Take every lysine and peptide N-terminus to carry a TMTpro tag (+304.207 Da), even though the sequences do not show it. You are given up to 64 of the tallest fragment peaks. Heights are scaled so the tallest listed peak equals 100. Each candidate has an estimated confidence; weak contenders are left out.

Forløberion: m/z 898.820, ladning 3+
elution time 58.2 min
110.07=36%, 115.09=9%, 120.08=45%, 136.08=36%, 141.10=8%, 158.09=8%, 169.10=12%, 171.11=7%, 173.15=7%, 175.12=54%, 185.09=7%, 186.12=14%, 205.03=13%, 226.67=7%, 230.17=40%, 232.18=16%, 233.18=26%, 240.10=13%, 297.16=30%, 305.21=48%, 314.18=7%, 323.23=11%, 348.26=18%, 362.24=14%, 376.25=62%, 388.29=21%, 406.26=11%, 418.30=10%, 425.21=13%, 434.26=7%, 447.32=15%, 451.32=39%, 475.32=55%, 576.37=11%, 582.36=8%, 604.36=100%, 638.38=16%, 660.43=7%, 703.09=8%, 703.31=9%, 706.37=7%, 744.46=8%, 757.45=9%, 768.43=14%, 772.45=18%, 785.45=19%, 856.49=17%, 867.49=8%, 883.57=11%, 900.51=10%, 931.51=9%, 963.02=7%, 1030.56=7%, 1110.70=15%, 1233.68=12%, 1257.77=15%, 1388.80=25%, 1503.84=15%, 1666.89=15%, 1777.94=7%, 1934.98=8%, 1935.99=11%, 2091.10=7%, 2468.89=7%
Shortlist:
  AVEPAQQYDMFNIYIKR | firm
Calculated monoisotopic mass: 2693.4496 Da
Share of listed intensity explained: 58%
Protein: Pre-mRNA-splicing factor SYF1 (XAB2, Q9HCS7)
Residues: 622-638
Neutral mass: 2693.438 Da
Residues whose order the peaks leave open: P4-A5, N12-I13, Y14-K16
Identified fragments:
110.07=36% n/a, 115.09=9% n/a, 120.08=45% imm. F, 136.08=36% imm. Y, 141.10=8% internal-PA-CO, 158.09=8% y1-NH3, 169.10=12% internal-PA, 171.11=7% n/a, 173.15=7% n/a, 175.12=54% y1, 185.09=7% n/a, 186.12=14% n/a, 205.03=13% n/a, 226.67=7% n/a, 230.17=40% n/a, 232.18=16% n/a, 233.18=26% n/a, 240.10=13% n/a, 297.16=30% internal-PAQ, 305.21=48% tag ion, 314.18=7% n/a, 323.23=11% n/a, 348.26=18% a1, 362.24=14% n/a, 376.25=62% b1, 388.29=21% n/a, 406.26=11% n/a, 418.30=10% n/a, 425.21=13% internal-PAQQ, 434.26=7% n/a, 447.32=15% a2, 451.32=39% n/a, 475.32=55% b2, 576.37=11% a3, 582.36=8% n/a, 604.36=100% b3, 638.38=16% n/a, 660.43=7% n/a, 703.09=8% n/a, 703.31=9% internal-PAQQYD, 706.37=7% n/a, 744.46=8% a5, 757.45=9% n/a, 768.43=14% n/a, 772.45=18% b5, 785.45=19% n/a, 856.49=17% n/a, 867.49=8% n/a, 883.57=11% y4, 900.51=10% b6, 931.51=9% n/a, 963.02=7% n/a, 1030.56=7% n/a, 1110.70=15% y6, 1233.68=12% n/a, 1257.77=15% y7, 1388.80=25% y8, 1503.84=15% y9, 1666.89=15% y10, 1777.94=7% y11-NH3, 1934.98=8% n/a, 1935.99=11% n/a, 2091.10=7% y14, 2468.89=7% n/a

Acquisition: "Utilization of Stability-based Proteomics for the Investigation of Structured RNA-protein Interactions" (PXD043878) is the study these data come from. Source organism: Homo sapiens. Sample details: strain: LNCaP; material: nuclear lysate. Enzyme: trypsin. Spectra were acquired by HCD fragmentation; the instrument was Orbitrap Exploris 480.